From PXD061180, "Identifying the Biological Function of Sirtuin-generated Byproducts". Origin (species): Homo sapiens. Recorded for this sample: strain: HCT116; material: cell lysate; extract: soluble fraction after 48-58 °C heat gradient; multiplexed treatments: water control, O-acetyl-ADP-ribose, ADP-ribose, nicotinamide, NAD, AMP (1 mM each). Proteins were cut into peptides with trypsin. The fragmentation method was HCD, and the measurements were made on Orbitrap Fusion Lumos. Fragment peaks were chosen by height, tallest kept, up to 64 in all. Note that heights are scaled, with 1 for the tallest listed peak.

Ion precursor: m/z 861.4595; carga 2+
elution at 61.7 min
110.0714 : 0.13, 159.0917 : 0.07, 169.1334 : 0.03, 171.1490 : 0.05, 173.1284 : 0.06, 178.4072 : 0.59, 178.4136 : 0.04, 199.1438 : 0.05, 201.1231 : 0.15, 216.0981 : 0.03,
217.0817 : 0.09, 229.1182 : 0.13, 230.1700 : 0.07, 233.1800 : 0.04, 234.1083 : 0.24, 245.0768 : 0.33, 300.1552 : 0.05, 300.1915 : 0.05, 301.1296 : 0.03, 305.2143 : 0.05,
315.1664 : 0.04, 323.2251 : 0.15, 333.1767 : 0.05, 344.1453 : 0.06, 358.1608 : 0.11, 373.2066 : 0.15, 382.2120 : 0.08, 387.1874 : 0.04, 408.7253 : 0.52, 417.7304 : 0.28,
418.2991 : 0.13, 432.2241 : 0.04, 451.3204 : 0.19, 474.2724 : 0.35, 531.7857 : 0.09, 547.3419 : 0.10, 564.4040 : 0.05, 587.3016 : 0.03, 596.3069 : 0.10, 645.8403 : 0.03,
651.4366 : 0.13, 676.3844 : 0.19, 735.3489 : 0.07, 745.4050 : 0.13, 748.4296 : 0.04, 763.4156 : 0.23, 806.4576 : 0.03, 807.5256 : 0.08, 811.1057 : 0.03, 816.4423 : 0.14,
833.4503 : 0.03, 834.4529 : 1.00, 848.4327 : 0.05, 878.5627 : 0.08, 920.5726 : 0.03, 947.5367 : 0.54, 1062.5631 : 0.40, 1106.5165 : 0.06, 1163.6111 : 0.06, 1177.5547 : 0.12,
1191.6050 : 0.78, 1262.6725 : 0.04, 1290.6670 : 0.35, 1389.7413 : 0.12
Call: [+304.2071]-IEESAIDEVVVTN - high
Modifications: a TMTpro tag on the N-terminus; Chemical formula: C68[13C]7H125N15[15N]2O28; Explained intensity: 60%; Protein match: Phosphoribosyl pyrophosphate synthase-associated protein 2 (PRPSAP2, O60256); Position in protein: 310-322; Measured neutral mass: 1720.904 Da; Cleavage: one end was not made by the enzyme
Annotated peaks:
| m/z | ion |
|---|---|
| 171.1490 | int VV-CO |
| 173.1284 | int VT-CO |
| 199.1438 | int VV |
| 201.1231 | int VT |
| 216.0981 | y2-H2O |
| 217.0817 | y2-NH3 |
| 229.1182 | int ID |
| 234.1083 | y2 |
| 245.0768 | int DE |
| 300.1552 | int AID |
| 300.1915 | int VVT |
| 305.2143 | intact tag |
| 315.1664 | y3-H2O |
| 333.1767 | y3 |
| 344.1453 | int DEV |
| 358.1608 | int IDE |
| 387.1874 | int SAID |
| 418.2991 | b1 |
| 547.3419 | b2 |
| 676.3844 | b3 |
| 745.4050 | b4-H2O |
| 763.4156 | b4 |
| 806.4576 | a5 |
| 816.4423 | b5-H2O |
| 834.4529 | b5 |
| 947.5367 | b6 |
| 1062.5631 | b7 |
| 1163.6111 | a8 |
| 1191.6050 | b8 |
| 1262.6725 | a9 |
| 1290.6670 | b9 |
| 1389.7413 | b10 |